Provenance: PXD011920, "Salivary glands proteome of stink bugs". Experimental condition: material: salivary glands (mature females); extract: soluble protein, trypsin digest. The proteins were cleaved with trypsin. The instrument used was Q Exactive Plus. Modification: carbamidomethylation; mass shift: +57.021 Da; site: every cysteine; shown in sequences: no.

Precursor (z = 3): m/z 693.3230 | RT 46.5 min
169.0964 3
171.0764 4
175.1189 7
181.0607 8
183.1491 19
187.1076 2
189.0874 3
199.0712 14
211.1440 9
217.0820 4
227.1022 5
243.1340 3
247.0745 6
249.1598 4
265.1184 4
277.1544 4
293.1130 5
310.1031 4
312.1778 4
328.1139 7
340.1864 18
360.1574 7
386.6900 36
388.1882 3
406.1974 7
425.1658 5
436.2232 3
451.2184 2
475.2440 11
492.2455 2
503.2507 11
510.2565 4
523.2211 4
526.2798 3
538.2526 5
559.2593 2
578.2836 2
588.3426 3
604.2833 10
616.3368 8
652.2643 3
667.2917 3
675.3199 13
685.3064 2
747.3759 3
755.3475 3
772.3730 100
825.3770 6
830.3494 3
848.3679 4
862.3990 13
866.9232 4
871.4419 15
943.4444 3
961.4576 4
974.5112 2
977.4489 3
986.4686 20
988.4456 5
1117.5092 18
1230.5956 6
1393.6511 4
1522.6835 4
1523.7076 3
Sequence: ESEPIEYLMDVPAEYHR [0.99]
Theoretical neutral mass: 2076.9463 Da
Intensity explained: 86%
Fragment ions:
169.0964 → internal-PA
175.1189 → y(1)
183.1491 → internal-PI-CO
189.0874 → a(2)
199.0712 → b(2)-H2O
211.1440 → internal-PI
217.0820 → b(2)
227.1022 → internal-EP
243.1340 → internal-IE
247.0745 → internal-MD
249.1598 → internal-YL-CO
265.1184 → internal-EY-CO
277.1544 → internal-YL
293.1130 → internal-EY
312.1778 → y(2)
328.1139 → b(3)-H2O
340.1864 → internal-EPI
360.1574 → internal-LMD
386.6900 → y(6)++
388.1882 → internal-IEY-H2O
406.1974 → internal-IEY
425.1658 → b(4)-H2O
436.2232 → y(7)++
475.2440 → y(3)
503.2507 → internal-PIEY
523.2211 → internal-YLMD
538.2526 → b(5)-H2O
559.2593 → y(9)++
578.2836 → y(14)+++
604.2833 → y(4)
616.3368 → internal-PIEYL
667.2917 → b(6)-H2O
675.3199 → y(5)
685.3064 → b(6)
747.3759 → internal-PIEYLM
755.3475 → y(6)-NH3
772.3730 → y(6)
830.3494 → b(7)-H2O
848.3679 → b(7)
866.9232 → y(14)++
871.4419 → y(7)
943.4444 → b(8)-H2O
961.4576 → b(8)
986.4686 → y(8)
1117.5092 → y(9)
1230.5956 → y(10)
1393.6511 → y(11)